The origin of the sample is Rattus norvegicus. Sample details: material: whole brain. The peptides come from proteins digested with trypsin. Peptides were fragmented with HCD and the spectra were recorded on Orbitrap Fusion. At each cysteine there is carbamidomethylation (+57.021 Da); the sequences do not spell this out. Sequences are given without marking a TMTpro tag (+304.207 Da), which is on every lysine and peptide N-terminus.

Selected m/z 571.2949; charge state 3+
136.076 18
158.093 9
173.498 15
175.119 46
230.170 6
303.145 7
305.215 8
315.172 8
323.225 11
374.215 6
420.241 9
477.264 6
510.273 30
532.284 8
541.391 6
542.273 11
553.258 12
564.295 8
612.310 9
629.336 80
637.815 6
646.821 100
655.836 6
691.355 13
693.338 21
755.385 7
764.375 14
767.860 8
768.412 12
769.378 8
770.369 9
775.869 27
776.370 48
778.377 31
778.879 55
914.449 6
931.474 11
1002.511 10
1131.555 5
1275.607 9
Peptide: DGSEAYRPGTAQR (very strong)
Elemental formula: C65[13C]7H115N21[15N]2O25
Mass error: +1.1 ppm
Cleavages seen: 9 of 12
From protein: Serine/threonine-protein kinase MARK1 (Mark1, O08678)
Measured neutral mass: 1710.863 Da
Order taken from the database: Y6-R7, G9-T10, A11-Q12
Peak assignments:
136.076 18 imm Y
158.093 9 y(1)-NH3
173.498 15 ?
175.119 46 y(1)
230.170 6 ?
303.145 7 ?
305.215 8 tag ion
315.172 8 y(6)++
323.225 11 ?
374.215 6 y(3)
420.241 9 b(1)
477.264 6 b(2)
510.273 30 y(9)++
532.284 8 y(5)
541.391 6 ?
542.273 11 b(7)++
553.258 12 ?
564.295 8 b(3)
612.310 9 y(6)-NH3
629.336 80 y(6)
637.815 6 y(12)-H2O++
646.821 100 y(12)++
655.836 6 ?
691.355 13 ?
693.338 21 b(4)
755.385 7 ?
764.375 14 b(5)
767.860 8 ?
768.412 12 y(7)-NH3
769.378 8 b(12)++
770.369 9 ?
775.869 27 ?
776.370 48 ?
778.377 31 ?
778.879 55 ?
914.449 6 ?
931.474 11 y(8)-NH3
1002.511 10 y(9)-NH3
1131.555 5 y(10)-NH3
1275.607 9 y(12)-NH3